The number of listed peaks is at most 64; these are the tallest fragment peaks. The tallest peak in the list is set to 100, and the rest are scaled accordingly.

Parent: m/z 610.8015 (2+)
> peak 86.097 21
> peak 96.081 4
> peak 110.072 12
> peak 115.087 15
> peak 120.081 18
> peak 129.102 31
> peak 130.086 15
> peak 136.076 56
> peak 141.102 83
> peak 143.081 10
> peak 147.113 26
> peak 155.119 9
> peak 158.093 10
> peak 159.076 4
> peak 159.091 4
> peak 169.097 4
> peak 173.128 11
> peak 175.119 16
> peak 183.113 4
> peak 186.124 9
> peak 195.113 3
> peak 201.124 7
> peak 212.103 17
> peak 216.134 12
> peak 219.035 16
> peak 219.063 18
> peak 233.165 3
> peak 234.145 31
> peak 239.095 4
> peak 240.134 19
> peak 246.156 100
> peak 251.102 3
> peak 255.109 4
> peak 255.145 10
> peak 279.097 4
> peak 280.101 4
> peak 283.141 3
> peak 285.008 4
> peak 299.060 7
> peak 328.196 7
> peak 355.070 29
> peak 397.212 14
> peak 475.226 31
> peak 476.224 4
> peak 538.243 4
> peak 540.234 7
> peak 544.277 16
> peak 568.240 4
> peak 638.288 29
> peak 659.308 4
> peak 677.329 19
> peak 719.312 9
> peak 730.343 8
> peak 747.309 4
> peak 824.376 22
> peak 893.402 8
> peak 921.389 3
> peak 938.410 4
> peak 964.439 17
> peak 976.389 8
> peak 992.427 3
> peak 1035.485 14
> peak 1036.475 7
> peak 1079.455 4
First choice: K(+57.02)AAYADFYSK
Confidence: 55%
Lower-ranked matches: (+57.02)-KAAYADFYSK 35%
Protein match: Cyclope, isoform A (cype, Q9VMS1)
Peak assignments (best match): 120.081: imm F | 129.102: y1-H2O | 130.086: y1-NH3 | 136.076: imm Y | 147.113: y1 | 216.134: y2-H2O | 234.145: y2 | 240.134: b2-NH3 | 328.196: b3 | 397.212: y3 | 544.277: y4 | 659.308: y5 | 677.329: b6 | 730.343: y6 | 893.402: y7 | 964.439: y8 | 1035.485: y9

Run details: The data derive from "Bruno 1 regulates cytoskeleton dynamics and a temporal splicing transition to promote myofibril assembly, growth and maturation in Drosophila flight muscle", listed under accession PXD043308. The sample originates from Drosophila melanogaster. Sample conditions: material: flight muscle. Proteolysis was carried out with trypsin. Acquired on Q Exactive HF with HCD.